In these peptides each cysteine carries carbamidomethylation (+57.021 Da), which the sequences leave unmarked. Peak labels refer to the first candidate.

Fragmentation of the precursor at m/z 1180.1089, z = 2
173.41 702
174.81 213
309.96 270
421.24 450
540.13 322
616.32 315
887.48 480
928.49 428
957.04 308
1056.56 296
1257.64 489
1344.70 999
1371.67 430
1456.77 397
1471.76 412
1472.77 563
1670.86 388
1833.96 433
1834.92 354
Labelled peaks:
y8: 616.32
y11: 928.49
y13: 1056.56
y15: 1257.64
y17: 1471.76
y19: 1670.86
y17 isotope: 1472.77
Candidate: QGNLLYQATLNSGAAQLGAAGAGGR (confidence 90%)
Modified residues: none | Molecular formula: C99H163N33O34 | Matched intensity: 35% | Cleavages seen: 6 of 24 | Taxon: Ferrimicrobium acidiphilum

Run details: The sample comes from Ferrimicrobium acidiphilum DSM 19497. Digestion was done with trypsin. MS instrument: Orbitrap Fusion | fragmentation: HCD.